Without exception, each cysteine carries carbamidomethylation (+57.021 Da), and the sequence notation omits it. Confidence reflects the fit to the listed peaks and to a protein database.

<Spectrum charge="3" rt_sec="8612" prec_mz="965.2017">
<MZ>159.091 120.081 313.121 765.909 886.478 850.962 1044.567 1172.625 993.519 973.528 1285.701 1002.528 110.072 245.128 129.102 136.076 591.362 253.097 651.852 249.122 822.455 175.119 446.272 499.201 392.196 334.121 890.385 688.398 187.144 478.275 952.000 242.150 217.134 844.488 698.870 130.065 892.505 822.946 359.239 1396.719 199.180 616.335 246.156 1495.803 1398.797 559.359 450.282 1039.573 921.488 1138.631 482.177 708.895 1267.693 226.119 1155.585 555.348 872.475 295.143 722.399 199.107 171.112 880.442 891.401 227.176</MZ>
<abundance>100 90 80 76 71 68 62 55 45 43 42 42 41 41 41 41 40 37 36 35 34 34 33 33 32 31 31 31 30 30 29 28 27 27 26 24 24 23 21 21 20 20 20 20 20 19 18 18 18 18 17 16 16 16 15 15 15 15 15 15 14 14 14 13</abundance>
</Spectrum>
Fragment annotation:
175.119 → y1 +R
246.156 → y2 +A
359.239 → y3 +L
446.272 → y4 +S
559.359 → y5 +L
688.398 → y6 +E
844.488 → y7 +K(fo)
973.528 → y8 +E
1044.567 → y9 +A
1172.625 → y10 +Q
1285.701 → y11 +L
1398.797 → y12 +I
555.348 → b5
1039.573 → b10
1138.631 → b11 +V
1267.693 → b12 +E
1396.719 → b13 +E
698.870 → b13^2
1495.803 → b14 +V
1155.585 → y10-NH3
Match: KLEALLQGGEVEEVILQAEK(fo)ELSLAR (0.90)
Mods: formylation on K20 | Theoretical neutral mass: 2892.5808 Da | Cleavages seen: 17 of 25 | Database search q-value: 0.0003 | From protein: NADH dehydrogenase [ubiquinone] 1 alpha subcomplex subunit 5 (Ndufa5, Q9CPP6) | Protein positions: 67-92 | Species: Mus musculus | Neutral mass: 2892.583 Da

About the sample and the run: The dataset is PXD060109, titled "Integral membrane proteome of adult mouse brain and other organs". organism=Mus musculus. Conditions of this sample: genotype: wild type; material: heart; extract: integral membrane fraction (carbonate-extracted); time: adult. Proteins were digested with trypsin.